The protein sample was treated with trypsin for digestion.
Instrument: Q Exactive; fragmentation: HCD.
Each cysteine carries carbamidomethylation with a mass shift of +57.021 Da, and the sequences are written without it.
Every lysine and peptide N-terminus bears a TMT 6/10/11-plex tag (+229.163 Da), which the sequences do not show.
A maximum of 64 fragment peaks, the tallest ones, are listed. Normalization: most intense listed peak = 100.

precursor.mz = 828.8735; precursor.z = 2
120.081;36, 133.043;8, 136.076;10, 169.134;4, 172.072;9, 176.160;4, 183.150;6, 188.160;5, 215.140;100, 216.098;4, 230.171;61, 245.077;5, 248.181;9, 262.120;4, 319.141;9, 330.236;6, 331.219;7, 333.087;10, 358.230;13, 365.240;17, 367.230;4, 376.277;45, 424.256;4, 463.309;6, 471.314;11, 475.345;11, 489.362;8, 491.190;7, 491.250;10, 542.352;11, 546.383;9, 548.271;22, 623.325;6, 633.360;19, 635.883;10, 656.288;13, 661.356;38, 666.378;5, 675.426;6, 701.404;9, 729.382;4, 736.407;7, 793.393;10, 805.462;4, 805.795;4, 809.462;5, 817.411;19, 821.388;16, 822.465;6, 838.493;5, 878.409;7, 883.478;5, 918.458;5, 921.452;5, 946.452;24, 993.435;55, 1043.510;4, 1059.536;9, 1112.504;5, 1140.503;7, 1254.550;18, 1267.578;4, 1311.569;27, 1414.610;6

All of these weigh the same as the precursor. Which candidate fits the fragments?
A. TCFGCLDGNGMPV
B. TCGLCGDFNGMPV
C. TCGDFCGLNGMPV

The answer is TCGLCGDFNGMPV, option B.

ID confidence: 99%
Peak identities:
120.081  Imm-F
133.043  Imm-C(cam)
172.072  internal NG
215.140  y2+
230.171  tag ion
262.120  internal FN
319.141  internal FNG
331.219  b1+
333.087  internal CGD
491.250  b2+
548.271  b3+
633.360  a4+
661.356  b4+
793.393  a5+
821.388  b5+
878.409  b6+
993.435  b7+
1112.504  a8+
1140.503  b8+
1254.550  b9+
1311.569  b10+